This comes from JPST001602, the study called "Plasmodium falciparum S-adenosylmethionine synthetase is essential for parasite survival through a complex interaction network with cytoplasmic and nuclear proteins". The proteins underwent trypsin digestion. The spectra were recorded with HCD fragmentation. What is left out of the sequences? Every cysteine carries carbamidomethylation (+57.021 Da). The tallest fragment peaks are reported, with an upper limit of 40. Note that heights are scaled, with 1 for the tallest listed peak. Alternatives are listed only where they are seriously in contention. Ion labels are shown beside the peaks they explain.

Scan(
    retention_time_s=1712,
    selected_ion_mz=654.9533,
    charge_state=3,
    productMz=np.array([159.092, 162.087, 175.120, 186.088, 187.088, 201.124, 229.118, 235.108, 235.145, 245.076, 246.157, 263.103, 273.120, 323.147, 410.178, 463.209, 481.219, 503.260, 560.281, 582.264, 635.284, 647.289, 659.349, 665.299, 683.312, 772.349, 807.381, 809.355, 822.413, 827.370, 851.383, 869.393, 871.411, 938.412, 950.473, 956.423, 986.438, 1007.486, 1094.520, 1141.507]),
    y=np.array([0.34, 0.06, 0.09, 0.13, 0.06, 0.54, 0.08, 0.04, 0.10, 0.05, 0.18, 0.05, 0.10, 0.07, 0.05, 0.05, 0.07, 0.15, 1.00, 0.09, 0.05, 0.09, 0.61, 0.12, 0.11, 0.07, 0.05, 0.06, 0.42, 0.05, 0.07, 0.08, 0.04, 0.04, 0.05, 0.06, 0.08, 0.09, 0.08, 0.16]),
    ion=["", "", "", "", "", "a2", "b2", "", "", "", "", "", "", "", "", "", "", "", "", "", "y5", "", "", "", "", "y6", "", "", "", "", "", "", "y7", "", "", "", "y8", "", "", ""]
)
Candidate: DIFDEEDIDVHNNMEK (prob. 0.90)
PTMs: none | Formula: C82H123N21O33S | Precursor error: +3.5 ppm | Matched intensity: 15% | Backbone bonds with an ion: 5 of 15 | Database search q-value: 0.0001 | Precursor neutral mass: 1961.838 Da
Looks chimeric with: NAHSATTWSGQYVGGAEAR [z=3] - y1 175.120, b2 186.088, y2 246.157, b3 323.147, b4 410.178, b5 481.219, y5 503.260, y6 560.281, b6 582.264, y7 659.349, b7 683.312, y8 822.413, b8 869.393, y9 950.473, b9 956.423, y10 1007.486, y11 1094.520, b11 1141.507